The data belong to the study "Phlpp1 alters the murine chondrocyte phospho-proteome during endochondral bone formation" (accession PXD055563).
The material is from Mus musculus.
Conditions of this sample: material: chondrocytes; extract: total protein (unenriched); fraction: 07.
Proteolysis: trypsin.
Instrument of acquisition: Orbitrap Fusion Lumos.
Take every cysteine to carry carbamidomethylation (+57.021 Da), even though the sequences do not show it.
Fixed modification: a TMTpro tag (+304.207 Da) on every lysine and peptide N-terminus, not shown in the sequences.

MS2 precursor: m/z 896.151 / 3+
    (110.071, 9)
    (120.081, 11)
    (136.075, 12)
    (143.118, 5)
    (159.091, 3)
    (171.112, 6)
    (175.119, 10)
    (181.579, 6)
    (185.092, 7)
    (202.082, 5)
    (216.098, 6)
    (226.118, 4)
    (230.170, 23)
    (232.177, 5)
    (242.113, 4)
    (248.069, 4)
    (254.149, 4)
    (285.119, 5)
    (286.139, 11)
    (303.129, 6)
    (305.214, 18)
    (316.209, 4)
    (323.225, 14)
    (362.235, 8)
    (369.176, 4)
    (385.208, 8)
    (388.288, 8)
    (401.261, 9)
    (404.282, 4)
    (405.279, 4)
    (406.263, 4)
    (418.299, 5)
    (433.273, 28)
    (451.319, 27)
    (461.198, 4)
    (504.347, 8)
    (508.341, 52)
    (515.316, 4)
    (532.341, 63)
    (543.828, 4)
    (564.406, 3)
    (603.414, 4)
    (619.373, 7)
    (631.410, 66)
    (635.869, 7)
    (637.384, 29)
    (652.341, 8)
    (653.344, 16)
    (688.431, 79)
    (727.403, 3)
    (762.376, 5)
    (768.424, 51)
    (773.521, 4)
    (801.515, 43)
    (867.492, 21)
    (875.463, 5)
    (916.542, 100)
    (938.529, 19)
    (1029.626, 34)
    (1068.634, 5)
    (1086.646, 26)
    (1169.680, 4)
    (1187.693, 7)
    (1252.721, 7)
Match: GAVVGIDLGTTNSCVAVMEGK
Match probability: 0.99
Modifications: only the fixed ones | Elemental formula: C102[13C]14H198N26[15N]4O37S2 | Share of listed intensity explained: 78% | Bonds covered: 16 of 20 | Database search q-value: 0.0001 | Protein's organism: Mus musculus | Order taken from the database: T11-V15
Ion assignments: 451.319 -> y1; 508.341 -> y2; 637.384 -> y3; 768.424 -> y4; 867.492 -> y5; 938.529 -> y6; 362.235 -> b1; 433.273 -> b2; 532.341 -> b3; 631.410 -> b4; 688.431 -> b5; 801.515 -> b6; 916.542 -> b7; 1029.626 -> b8; 1086.646 -> b9; 1187.693 -> b10; 619.373 -> y3-H2O; 1068.634 -> b9-H2O; 1169.680 -> b10-H2O; 405.279 -> a2; 504.347 -> a3; 603.414 -> a4; 773.521 -> a6; 143.118 -> int AV-CO; 171.112 -> int AV; 202.082 -> int NS; 216.098 -> int TN; 248.069 -> int SC; 285.119 -> int TNS-H2O; 286.139 -> int GID; 303.129 -> int TNS; 385.208 -> int VGID; 305.214 -> whole tag